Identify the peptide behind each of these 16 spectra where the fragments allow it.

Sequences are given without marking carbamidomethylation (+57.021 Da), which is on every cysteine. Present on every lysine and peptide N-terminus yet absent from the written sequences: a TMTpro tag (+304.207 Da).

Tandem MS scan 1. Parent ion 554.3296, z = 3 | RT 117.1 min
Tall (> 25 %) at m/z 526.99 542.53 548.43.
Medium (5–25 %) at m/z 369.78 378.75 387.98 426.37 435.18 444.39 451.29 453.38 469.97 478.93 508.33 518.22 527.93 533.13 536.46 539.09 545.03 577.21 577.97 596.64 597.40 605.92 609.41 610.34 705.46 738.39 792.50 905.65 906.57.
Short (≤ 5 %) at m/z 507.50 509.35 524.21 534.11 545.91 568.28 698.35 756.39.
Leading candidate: SSLLSLM[Oxidation]TGK - 0.99
Modifications: oxidation on M7
Elemental formula: C60[13C]14H131N13[15N]4O22S
Monoisotopic mass: 1659.9726 Da
Precursor error: -3.4 ppm
Neutral mass: 1659.967 Da
Stretches of unproven order: S1-L4
Annotated peaks: y4++ (378.75), b5-H2O++ (387.98), y5++ (435.18), b6-H2O++ (444.39), y1+ (451.29), b6++ (453.38), y6-H2O++ (469.97), y6++ (478.93), y2+ (508.33), y2+ isotope (509.35), b7++ (526.99), prec-H2O+++ (548.43), b8++ (577.21), b9++ (605.92), y3+ (609.41), y3+ isotope (610.34), b4+ (705.46), y4-H2O+ (738.39), y4+ (756.39), b5+ (792.50), b6+ (905.65), b6+ isotope (906.57)

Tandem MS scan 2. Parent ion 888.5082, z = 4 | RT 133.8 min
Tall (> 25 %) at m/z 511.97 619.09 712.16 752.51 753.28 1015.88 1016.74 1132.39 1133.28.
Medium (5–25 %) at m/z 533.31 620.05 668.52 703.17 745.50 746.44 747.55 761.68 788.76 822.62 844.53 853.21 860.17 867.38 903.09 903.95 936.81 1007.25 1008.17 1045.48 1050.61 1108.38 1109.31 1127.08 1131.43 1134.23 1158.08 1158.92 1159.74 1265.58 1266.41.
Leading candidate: IKGDVDVSVPEVEGKLEVPDMNIR - 0.99
Modifications: only the fixed ones
Elemental formula: C138[13C]21H267N33[15N]6O48S
Monoisotopic mass: 3549.9898 Da
Precursor error: +3.9 ppm
Neutral mass: 3550.004 Da
Stretches of unproven order: K2-D4, V5-D6, P10-V12, E13-E17, P19-D20, M21-R24
Annotated peaks: b4++ (511.97), y4+ (533.31), b6++ (619.09), b7++ (668.52), b8++ (712.16), y6+ (745.50), y6+ isotope (746.44), b9++ (761.68), a2+ or b15+++ (822.62), y7+ (844.53), y12++ (853.21), y15++ (1015.88), y23+++ (1045.48), y18++ (1158.08), y20++ (1265.58)

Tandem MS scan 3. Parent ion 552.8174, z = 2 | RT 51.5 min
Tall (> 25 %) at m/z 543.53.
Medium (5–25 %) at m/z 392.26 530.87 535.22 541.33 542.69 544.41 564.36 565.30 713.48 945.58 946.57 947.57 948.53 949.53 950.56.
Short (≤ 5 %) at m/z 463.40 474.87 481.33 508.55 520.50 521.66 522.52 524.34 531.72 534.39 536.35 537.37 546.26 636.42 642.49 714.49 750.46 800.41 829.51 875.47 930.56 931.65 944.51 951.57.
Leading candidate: SATPPATR - 0.98
Modifications: only the fixed ones
Elemental formula: C41[13C]7H82N12[15N]2O15
Monoisotopic mass: 1103.6260 Da
Precursor error: -5.2 ppm
Neutral mass: 1103.620 Da
Stretches of unproven order: P4-A6
Annotated peaks: b1+ (392.26), b2+ (463.40), y5-NH3+ (524.34), y5+ (541.33), prec-H2O++ (543.53), b3-H2O+ (546.26), b3+ (564.36), b3+ isotope (565.30), y6+ (642.49), y7+ (713.48), y7+ isotope (714.49), b6+ (829.51), b7+ (930.56), b7+ isotope (931.65)

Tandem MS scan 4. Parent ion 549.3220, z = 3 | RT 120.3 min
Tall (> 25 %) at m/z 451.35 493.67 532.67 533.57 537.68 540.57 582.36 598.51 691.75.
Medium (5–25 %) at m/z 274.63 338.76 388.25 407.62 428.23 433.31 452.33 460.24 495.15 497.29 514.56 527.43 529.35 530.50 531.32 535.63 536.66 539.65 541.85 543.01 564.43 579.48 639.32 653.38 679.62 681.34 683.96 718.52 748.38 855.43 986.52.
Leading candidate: QVSVFQAMK - 0.99
Modifications: only the fixed ones
Elemental formula: C62[13C]14H126N14[15N]4O19S
Monoisotopic mass: 1644.9518 Da
Precursor error: -4.7 ppm
Neutral mass: 1644.944 Da
Stretches of unproven order: Q1-S3, F5-Q6
Annotated peaks: b1+ or b5++ (433.31), y1+ (451.35), y1+ isotope (452.33), b6++ (497.29), y6++ (514.56), b7++ (532.67), y2-H2O+ (564.43), y2+ (582.36), b8++ (598.51), y3+ (653.38), b4+ (718.52)

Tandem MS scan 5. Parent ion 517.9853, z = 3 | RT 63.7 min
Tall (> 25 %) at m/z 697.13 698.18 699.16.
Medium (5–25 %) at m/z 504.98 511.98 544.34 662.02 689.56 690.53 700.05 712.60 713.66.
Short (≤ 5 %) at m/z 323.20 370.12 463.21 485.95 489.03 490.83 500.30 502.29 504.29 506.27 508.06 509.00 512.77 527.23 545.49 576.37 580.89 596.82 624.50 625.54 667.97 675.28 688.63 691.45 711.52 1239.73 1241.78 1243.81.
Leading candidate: SAIKPSGQR - 0.90
Modifications: only the fixed ones
Elemental formula: C55[13C]14H120N16[15N]4O19
Monoisotopic mass: 1550.9390 Da
Precursor error: -3.2 ppm
Neutral mass: 1550.934 Da
Stretches of unproven order: A2-K4, P5-S6, G7-Q8
Annotated peaks: b4++ (504.98), prec-H2O+++ (511.98), y5+ (544.34), y8++ (580.89), b6++ (596.82), b8++ (689.56)

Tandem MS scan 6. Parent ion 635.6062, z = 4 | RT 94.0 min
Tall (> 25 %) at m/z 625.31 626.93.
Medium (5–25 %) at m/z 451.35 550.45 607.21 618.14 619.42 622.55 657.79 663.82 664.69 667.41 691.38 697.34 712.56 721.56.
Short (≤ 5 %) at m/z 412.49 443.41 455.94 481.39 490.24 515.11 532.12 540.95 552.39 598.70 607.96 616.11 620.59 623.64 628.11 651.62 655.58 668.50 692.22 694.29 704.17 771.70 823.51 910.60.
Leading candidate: ELFESSTNNNKDTK - 0.99
Modifications: only the fixed ones
Elemental formula: C91[13C]21H182N22[15N]6O37
Monoisotopic mass: 2538.3747 Da
Precursor error: +8.2 ppm
Neutral mass: 2538.396 Da
Stretches of unproven order: E1-F3, S6-T7, N8-K11
Annotated peaks: y1+ (451.35), y2+ (552.39), y3+ (667.41), y3+ isotope (668.50), b3+ (694.29), y7++ (721.56), b4+ (823.51), b5+ (910.60)

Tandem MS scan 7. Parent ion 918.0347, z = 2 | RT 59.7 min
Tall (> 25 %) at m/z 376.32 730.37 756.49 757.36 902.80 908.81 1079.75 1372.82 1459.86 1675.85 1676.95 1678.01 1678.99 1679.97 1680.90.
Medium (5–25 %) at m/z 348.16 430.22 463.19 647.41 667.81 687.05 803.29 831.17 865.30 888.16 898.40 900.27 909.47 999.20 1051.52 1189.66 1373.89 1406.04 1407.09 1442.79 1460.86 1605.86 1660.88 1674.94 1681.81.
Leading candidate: ASPSKPASAPASR - 0.99
Modifications: only the fixed ones
Elemental formula: C67[13C]14H137N19[15N]4O24
Monoisotopic mass: 1834.0558 Da
Precursor error: -0.5 ppm
Neutral mass: 1834.055 Da
Stretches of unproven order: P3-S4, P6-A9, P10-S12
Annotated peaks: b1+ (376.32), y4+ (430.22), b2+ (463.19), b4+ (647.41), y11++ (687.05), y12++ (730.37), y8+ (756.49), y8+ isotope (757.36), b12++ (831.17), prec-H2O++ (908.81), b5+ (1079.75), y11+ (1372.82), y11+ isotope (1373.89), b9+ (1406.04), b9+ isotope (1407.09), y12-NH3+ (1442.79), y12+ (1459.86), y12+ isotope (1460.86), b12+ (1660.88)

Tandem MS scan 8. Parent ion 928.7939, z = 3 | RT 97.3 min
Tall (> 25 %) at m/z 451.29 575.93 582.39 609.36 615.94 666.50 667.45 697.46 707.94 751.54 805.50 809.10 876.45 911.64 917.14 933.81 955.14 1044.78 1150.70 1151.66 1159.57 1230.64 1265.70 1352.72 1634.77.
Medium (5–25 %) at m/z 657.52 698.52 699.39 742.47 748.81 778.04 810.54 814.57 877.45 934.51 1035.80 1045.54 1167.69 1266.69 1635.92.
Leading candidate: EENQAGPEATTSDPQDLDMK - 0.99
Modifications: only the fixed ones
Elemental formula: C103[13C]14H188N26[15N]4O45S
Monoisotopic mass: 2783.3417 Da
Precursor error: +6.5 ppm
Neutral mass: 2783.360 Da
Stretches of unproven order: E1-Q4, G6-E8, P14-D16
Annotated peaks: y1+ (451.29), y7++ (575.93), y2+ (582.39), b9++ (615.94), b10-H2O++ (657.52), b10++ (666.50), y3+ (697.46), y3+ isotope (698.52), b11-H2O++ (707.94), b12-H2O++ (751.54), y11++ (778.04), b4+ (805.50), b13-H2O++ (809.10), y4+ (810.54), b5+ (876.45), b5+ isotope (877.45), y15++ (955.14), b17-H2O++ (1035.80), b17++ (1044.78), y7+ (1150.70), y7+ isotope (1151.66), b8+ (1159.57), b19++ (1167.69), b9+ (1230.64), y8+ (1265.70), y8+ isotope (1266.69), y9+ (1352.72), b13+ (1634.77), b13+ isotope (1635.92)

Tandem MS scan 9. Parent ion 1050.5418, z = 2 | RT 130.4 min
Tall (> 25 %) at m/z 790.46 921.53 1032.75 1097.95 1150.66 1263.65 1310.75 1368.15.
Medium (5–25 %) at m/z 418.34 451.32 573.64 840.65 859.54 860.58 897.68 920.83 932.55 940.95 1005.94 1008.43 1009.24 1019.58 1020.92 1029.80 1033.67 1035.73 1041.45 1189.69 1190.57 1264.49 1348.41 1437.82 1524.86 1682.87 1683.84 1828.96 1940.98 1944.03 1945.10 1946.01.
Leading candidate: LSASSSISSADLFEEPR - 0.90
Modifications: only the fixed ones
Elemental formula: C84[13C]7H147N21[15N]2O33
Monoisotopic mass: 2099.0707 Da
Precursor error: -0.8 ppm
Neutral mass: 2099.069 Da
Stretches of unproven order: S2-A3, S8-D11, L12-E15, P16-R17
Annotated peaks: b1+ (418.34), y6+ (790.46), b7-H2O+ (932.55), b8-H2O+ (1019.58), prec-H2O++ (1041.45), y10+ (1150.66), y11+ (1263.65), y11+ isotope (1264.49), b11+ (1310.75), y13+ (1437.82), y14+ (1524.86), y16+ (1682.87), y16+ isotope (1683.84), b15+ (1828.96)

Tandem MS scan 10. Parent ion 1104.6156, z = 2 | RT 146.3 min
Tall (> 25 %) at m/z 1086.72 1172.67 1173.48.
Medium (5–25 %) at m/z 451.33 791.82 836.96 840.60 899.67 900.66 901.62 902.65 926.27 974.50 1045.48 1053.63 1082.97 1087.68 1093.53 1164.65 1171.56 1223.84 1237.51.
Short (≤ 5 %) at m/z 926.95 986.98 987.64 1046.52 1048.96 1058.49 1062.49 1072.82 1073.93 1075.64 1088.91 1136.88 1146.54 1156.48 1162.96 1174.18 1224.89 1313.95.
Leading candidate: EEPIYIITEYMAK - 0.55; else QQQQQQQESLRAK - 0.05
Different peptides fit this precursor.
Neutral mass: 2207.217 Da
Annotated peaks, taking the likeliest candidate: y1+ (451.33)

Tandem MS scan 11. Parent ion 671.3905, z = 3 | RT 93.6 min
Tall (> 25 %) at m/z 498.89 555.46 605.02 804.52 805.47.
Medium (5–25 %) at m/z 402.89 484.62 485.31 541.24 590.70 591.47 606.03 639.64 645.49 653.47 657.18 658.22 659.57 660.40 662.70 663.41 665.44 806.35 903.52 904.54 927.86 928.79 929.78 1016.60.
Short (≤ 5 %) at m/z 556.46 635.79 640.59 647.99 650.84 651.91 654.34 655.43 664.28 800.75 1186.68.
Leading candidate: TTTGPPHLVPPQPLPR - 0.90
Modifications: only the fixed ones
Elemental formula: C86[13C]7H151N23[15N]2O24
Monoisotopic mass: 2011.1539 Da
Precursor error: -2.1 ppm
Neutral mass: 2011.150 Da
Stretches of unproven order: T1-H7, P11-R16
Annotated peaks: y7++ (402.89), b7++ (498.89), b8++ (555.46), b9++ (605.02), b10++ (653.47), y7+ (804.52), y7+ isotope (805.47), y8+ (903.52), y8+ isotope (904.54), y9+ (1016.60)

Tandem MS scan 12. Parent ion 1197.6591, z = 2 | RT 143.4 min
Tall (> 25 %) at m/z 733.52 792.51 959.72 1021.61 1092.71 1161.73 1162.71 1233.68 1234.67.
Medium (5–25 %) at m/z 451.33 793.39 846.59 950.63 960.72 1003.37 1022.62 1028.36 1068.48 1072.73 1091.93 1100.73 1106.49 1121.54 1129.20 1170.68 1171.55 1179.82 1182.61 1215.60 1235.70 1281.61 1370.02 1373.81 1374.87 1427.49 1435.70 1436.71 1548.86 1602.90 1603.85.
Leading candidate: SLLDIISDPDAGTPEDK - 0.99
Modifications: only the fixed ones
Elemental formula: C92[13C]14H174N20[15N]4O37
Monoisotopic mass: 2393.2823 Da
Precursor error: +8.9 ppm
Neutral mass: 2393.304 Da
Stretches of unproven order: S1-D4, S7-D8, P9-D10, G12-T13, P14-D16
Annotated peaks: y1+ (451.33), b4+ (733.52), y4+ (792.51), y4+ isotope (793.39), b5+ (846.59), y6+ (950.63), b6+ (959.72), b6+ isotope (960.72), y7+ (1021.61), y7+ isotope (1022.62), b8+ (1161.73), b8+ isotope (1162.71), y9-H2O+ (1215.60), y9+ (1233.68), y9+ isotope (1234.67), b10+ (1373.81), b10+ isotope (1374.87), y11+ (1435.70), y11+ isotope (1436.71), y12+ (1548.86), b13+ (1602.90), b13+ isotope (1603.85)

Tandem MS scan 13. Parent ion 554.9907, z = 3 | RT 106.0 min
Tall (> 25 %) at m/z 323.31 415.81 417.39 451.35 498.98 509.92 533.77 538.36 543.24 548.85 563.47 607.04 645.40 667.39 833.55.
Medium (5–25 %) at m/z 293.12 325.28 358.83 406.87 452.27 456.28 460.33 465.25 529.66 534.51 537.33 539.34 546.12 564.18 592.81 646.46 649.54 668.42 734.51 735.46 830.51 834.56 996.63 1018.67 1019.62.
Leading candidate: SLTQVYESK - 0.99
Modifications: only the fixed ones
Elemental formula: C62[13C]14H125N13[15N]4O23
Monoisotopic mass: 1661.9485 Da
Precursor error: +1.0 ppm
Neutral mass: 1661.950 Da
Stretches of unproven order: S1-T3
Annotated peaks: b4-H2O++ (358.83), y4-H2O++ (406.87), y4++ (415.81), b5++ (417.39), y1+ (451.35), y1+ isotope (452.27), y5-H2O++ (456.28), y5++ (465.25), b6++ (498.98), y6++ (529.66), y2+ (538.36), y2+ isotope (539.34), b7++ (563.47), b8++ (607.04), y3+ (667.39), y3+ isotope (668.42), b4+ (734.51), b4+ isotope (735.46), y4+ (830.51), b5+ (833.55), b5+ isotope (834.56), b6+ (996.63)

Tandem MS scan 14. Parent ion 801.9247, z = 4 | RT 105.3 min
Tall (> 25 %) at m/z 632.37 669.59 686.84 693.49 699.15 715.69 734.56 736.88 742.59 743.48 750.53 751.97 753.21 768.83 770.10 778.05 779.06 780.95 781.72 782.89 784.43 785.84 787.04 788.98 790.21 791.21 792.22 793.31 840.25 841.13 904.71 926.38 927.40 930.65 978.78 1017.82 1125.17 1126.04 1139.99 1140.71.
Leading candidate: LKPSASFGSPVQSEALAPDSMSHPR - 0.50; else VGPSSGDAPEPSSRRTQSSLTVSEVLTR - 0.05
Different peptides fit this precursor.
Neutral mass: 3203.670 Da
Annotated peaks, taking the likeliest candidate: b8++ or y13++ (699.15), b12++ (904.71), y8+ (926.38), b17++ (1139.99)

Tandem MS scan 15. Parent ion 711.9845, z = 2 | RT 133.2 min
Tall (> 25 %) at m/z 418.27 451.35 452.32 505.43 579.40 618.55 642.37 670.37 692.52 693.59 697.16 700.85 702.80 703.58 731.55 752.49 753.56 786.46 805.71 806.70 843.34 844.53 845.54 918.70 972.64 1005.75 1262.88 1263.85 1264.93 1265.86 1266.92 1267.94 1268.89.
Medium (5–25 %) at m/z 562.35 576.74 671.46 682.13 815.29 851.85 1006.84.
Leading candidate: LSIILQK - 0.99
Modifications: only the fixed ones
Elemental formula: C54[13C]14H121N11[15N]4O16
Monoisotopic mass: 1421.9467 Da
Precursor error: +5.5 ppm
Neutral mass: 1421.954 Da
Stretches of unproven order: none
Annotated peaks: b1+ (418.27), y1+ (451.35), y1+ isotope (452.32), b2+ (505.43), y2-NH3+ (562.35), y2+ (579.40), b3+ (618.55), y3+ (692.52), y3+ isotope (693.59), prec-H2O++ (702.80), b4+ (731.55), y4+ (805.71), y4+ isotope (806.70), b5+ (844.53), b5+ isotope (845.54), y5+ (918.70), b6+ (972.64), y6+ (1005.75), y6+ isotope (1006.84)

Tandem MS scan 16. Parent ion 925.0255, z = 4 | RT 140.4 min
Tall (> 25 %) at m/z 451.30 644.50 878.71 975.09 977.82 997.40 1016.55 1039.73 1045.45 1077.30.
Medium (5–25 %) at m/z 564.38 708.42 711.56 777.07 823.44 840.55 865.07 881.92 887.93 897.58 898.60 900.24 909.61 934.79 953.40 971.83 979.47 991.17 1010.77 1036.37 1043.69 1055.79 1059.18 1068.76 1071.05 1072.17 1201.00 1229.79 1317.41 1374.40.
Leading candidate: LILPVGPAGGNQMLEQYDKLQDGSIK - 0.90
Modifications: only the fixed ones
Elemental formula: C147[13C]21H277N35[15N]6O48S
Monoisotopic mass: 3696.0742 Da
Precursor error: -0.4 ppm
Neutral mass: 3696.073 Da
Stretches of unproven order: L1-L3, P4-V5, P7-Q12, E15-Q16, D18-K19, L20-Q21, G23-S24
Annotated peaks: y1+ (451.30), y2+ (564.38), b3+ (644.50), y4+ (708.42), b12++ (711.56), b13++ (777.07), y5+ (823.44), b5+ (840.55), y10++ (887.93), b6+ (897.58), y21+++ or b16-H2O++ (953.40), y12++ (1016.55), b17++ (1043.69), b19++ (1317.41)

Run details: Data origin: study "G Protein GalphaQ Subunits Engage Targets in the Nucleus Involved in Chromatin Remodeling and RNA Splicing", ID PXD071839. The sample derives from Homo sapiens. Biotin labeling (500 µM, 1 h), streptavidin pulldown, on-bead trypsin digestion, TMT10plex labeling, high-pH reversed-phase fractionation into 8 fractions; nano-LC C18 on Orbitrap Fusion with multinotch SPS-MS3; Proteome Discoverer 2.4. Conditions of this sample: strain: HEK293A; material: cells; extract: streptavidin pulldown of biotinylated proteins; multiplexed conditions: Galphaq(Q209L)-TurboID, Galphaq(wild type)-TurboID, TurboID-CaaX control. Cleavage enzyme: trypsin. Spectra from Orbitrap Fusion, fragmentation method CID. Fragment masses are of low resolution, good to about 0.5 m/z.